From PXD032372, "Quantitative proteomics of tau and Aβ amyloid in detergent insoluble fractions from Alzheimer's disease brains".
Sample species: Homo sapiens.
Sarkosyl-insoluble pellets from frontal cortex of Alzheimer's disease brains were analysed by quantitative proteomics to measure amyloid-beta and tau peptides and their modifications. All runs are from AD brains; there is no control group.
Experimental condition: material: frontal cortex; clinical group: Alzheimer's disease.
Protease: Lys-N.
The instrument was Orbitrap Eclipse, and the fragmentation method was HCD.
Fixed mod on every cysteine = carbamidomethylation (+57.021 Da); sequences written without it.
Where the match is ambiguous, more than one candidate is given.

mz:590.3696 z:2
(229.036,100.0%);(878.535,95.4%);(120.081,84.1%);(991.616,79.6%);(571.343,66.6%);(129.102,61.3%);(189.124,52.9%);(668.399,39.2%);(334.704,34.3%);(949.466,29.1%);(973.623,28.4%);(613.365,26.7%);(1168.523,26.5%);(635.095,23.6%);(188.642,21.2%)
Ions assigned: y2 = 189.124 | b5 = 571.343 | b6 = 668.399 | b6++ = 334.704 | b8 = 878.535 | b9 = 991.616 | b9-H2O = 973.623
Top candidate: KIESLPPLLIG
ID confidence: highly likely
Next best: none found
Modifications: none
Calculated monoisotopic mass: 1178.7275 Da
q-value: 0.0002
Protein: Leucine-rich repeat-containing protein 57 (LRRC57, Q8N9N7)
Position in protein: 49-59
Taxon: Homo sapiens
Precursor neutral mass: 1178.725 Da
Residues whose order the peaks leave open: K1-L5, P7-L8, I10-G11